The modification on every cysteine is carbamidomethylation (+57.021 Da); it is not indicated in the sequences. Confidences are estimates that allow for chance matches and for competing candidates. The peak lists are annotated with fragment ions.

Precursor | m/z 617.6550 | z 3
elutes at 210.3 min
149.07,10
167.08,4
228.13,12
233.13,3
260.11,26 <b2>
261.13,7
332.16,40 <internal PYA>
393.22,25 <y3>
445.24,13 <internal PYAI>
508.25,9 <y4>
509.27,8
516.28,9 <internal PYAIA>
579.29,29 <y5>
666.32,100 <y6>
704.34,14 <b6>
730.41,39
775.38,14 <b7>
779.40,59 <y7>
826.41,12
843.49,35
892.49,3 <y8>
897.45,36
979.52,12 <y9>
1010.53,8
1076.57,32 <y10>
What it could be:
1) MQPYAIAPSILSADFAR, 0.99
Molecular formula: C84H131N21O24S
Error: +1.9 ppm
Protein: Ribulose-phosphate 3-epimerase (rpe, Q88QS3)
Observed mass: 1849.943 Da
Residues whose order the peaks leave open: M1-Q2, P3-I6, F15-R17

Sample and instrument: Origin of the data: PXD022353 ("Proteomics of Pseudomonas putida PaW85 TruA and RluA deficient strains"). organism=Pseudomonas putida KT2440. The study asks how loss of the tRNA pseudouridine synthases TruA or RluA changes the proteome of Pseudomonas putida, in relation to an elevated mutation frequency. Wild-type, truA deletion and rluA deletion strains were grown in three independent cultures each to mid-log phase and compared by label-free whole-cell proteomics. The sample: strain: PaW85 (KT2440 isogenic); material: whole cells; genotype: rluA deletion; medium: M9 glucose + casamino acids; time: mid-log phase. The digesting enzyme was trypsin. The measurements were made on LTQ Orbitrap XL.